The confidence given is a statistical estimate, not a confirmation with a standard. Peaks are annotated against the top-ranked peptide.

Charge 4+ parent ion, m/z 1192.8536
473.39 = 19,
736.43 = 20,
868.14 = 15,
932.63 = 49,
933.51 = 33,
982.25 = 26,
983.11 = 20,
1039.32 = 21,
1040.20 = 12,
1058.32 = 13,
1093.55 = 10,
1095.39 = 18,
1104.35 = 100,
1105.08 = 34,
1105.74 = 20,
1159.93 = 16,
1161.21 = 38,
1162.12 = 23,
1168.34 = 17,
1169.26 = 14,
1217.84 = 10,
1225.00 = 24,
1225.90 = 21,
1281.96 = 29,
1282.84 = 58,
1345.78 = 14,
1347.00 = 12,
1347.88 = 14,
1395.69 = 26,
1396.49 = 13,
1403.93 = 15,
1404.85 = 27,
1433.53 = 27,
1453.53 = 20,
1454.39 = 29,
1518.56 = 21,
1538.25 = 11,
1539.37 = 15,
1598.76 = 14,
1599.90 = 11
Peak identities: 473.39 = y2, 1104.35 = y15 2+, 1168.34 = y16 2+, 1225.00 = y17 2+, 1403.93 = y20 2+, 1453.53 = y21 2+, 736.43 = b4, 1093.55 = b7, 868.14 = b12 2+, 932.63 = b13 2+, 982.25 = b14 2+, 1039.32 = b15 2+, 1161.21 = b17 2+, 1217.84 = b18 2+, 1395.69 = b21 2+, 1281.96 = b19 2+ or y18 2+
Match: (tmt)-YITEPEMVFEEHEVNEDIQPMTAFESEK(tmt)EIELPK(tmt)
Posterior probability: 0.90
PTMs: a TMT 6/10/11-plex tag on the N-terminus, a TMT 6/10/11-plex tag on K28 and a TMT 6/10/11-plex tag on K34
Formula: C205[13C]12H334N43[15N]3O69S2
Monoisotopic mass: 4767.3796 Da
Mass error: +1.2 ppm
Share of listed intensity explained: 47%
Taxon: Homo sapiens
Stretches of unproven order: Y1-E4, P5-M7, V8-H12, E16-D17, P20-M21, T22-L32, P33-K34

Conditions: The specimen is from Homo sapiens. Sample details: fraction: 18. The sample was digested using trypsin. These are CID spectra acquired on Orbitrap Fusion Lumos. MS2 resolution: low (0.5 m/z tolerance).